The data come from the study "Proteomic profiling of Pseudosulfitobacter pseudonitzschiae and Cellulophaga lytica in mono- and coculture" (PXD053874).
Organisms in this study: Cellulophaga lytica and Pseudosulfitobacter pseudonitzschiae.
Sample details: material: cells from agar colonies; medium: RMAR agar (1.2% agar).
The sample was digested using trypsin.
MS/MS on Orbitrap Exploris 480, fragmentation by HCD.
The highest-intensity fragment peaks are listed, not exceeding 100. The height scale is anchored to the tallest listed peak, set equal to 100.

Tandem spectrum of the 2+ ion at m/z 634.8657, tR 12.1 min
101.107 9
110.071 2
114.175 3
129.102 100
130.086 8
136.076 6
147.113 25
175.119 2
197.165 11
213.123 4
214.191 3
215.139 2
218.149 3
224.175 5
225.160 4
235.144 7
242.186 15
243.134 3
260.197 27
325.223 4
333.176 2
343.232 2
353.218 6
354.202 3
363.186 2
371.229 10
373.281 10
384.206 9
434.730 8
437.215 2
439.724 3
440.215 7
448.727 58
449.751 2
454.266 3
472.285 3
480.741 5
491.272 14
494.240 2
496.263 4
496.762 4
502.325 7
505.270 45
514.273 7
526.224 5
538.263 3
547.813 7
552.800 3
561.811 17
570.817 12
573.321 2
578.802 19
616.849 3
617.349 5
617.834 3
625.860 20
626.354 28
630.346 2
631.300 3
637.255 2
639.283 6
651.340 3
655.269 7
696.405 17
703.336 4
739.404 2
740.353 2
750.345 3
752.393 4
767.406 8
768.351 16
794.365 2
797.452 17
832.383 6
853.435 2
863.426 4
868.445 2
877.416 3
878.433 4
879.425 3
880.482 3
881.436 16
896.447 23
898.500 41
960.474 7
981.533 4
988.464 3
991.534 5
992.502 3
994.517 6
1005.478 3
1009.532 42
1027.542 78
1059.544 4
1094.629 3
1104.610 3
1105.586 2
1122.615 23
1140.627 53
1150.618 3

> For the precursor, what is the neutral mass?
Using (m/z − 1.00728) × 2, the mass is 1267.717 Da.

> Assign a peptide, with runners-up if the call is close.
KLETTGHEILK
ID confidence: confident, 99%

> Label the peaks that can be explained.
| m/z | ion |
|---|---|
| 147.113 | y1 +K |
| 260.197 | y2 +L |
| 373.281 | y3 +I |
| 502.325 | y4 +E |
| 696.405 | y6 +GH |
| 797.452 | y7 +T |
| 898.500 | y8 +T |
| 449.751 | y8^2 |
| 1027.542 | y9 +E |
| 514.273 | y9^2 |
| 1140.627 | y10 +L |
| 570.817 | y10^2 |
| 242.186 | b2 +KL |
| 371.229 | b3 +E |
| 573.321 | b5 +TT |
| 630.346 | b6 +G |
| 767.406 | b7 +H |
| 384.206 | b7^2 |
| 896.447 | b8 +E |
| 448.727 | b8^2 |
| 1009.532 | b9 +I |
| 505.270 | b9^2 |
| 1122.615 | b10 +L |
| 561.811 | b10^2 |
| 129.102 | y1-H2O |
| 130.086 | y1-NH3 |
| 880.482 | y8-H2O |
| 224.175 | b2-H2O |
| 225.160 | b2-NH3 |
| 353.218 | b3-H2O |
| 354.202 | b3-NH3 |
| 454.266 | b4-H2O |
| 878.433 | b8-H2O |
| 879.425 | b8-NH3 |
| 439.724 | b8-H2O^2 |
| 440.215 | b8-NH3^2 |
| 992.502 | b9-NH3 |
| 496.263 | b9-H2O^2 |
| 496.762 | b9-NH3^2 |
| 1104.610 | b10-H2O |
| 1105.586 | b10-NH3 |
| 552.800 | b10-H2O^2 |
| 101.107 | a1 |
| 214.191 | a2 |
| 343.232 | a3 |
| 981.533 | a9 |
| 625.860 | precursor-H2O^2 |
| 626.354 | precursor-NH3^2 |
| 215.139 | internal LE-CO |
| 243.134 | internal LE |
| 437.215 | internal GHEI |
| 110.071 | immonium H |

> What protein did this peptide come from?
Dihydrolipoyl dehydrogenase (Celly_0193, F0RGK3, Cellulophaga lytica), residues 427 to 437.

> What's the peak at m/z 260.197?
mz=260.197; ion=y2; description=the last 2 residues (LK), charge 1+

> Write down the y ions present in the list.
y1, y2, y3, y4, y6, y7, y8, y9 and y10.